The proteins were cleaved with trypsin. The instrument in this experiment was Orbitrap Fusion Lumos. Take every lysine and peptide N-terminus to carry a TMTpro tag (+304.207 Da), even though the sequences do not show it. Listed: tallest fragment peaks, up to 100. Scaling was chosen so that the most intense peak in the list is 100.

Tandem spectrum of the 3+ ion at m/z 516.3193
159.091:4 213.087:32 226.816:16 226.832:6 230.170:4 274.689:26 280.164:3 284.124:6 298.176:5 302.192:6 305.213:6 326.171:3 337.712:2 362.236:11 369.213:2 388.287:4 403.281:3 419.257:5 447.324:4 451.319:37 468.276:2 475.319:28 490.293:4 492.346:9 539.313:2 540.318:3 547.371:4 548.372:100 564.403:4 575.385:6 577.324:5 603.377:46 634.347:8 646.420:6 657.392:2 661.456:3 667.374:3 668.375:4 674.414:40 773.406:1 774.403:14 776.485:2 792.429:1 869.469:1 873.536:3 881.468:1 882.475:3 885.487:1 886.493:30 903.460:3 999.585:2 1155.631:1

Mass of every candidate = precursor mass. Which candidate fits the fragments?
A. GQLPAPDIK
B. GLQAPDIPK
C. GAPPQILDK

The answer is GLQAPDIPK, option B. Matched b and y fragment ions: 6 for A, 12 for B and 2 for C.

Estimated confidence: 0.99
What each peak is: 451.319 -> y_1, 548.372 -> y_2, 274.689 -> y_2(2+), 661.456 -> y_3, 776.485 -> y_4, 873.536 -> y_5, 362.236 -> b_1, 475.319 -> b_2, 603.377 -> b_3, 674.414 -> b_4, 886.493 -> b_6, 999.585 -> b_7, 657.392 -> b_4-17, 869.469 -> b_6-17, 447.324 -> a_2, 575.385 -> a_3, 646.420 -> a_4, 213.087 -> int PD, 284.124 -> int APD, 326.171 -> int PDI, 305.213 -> intact tag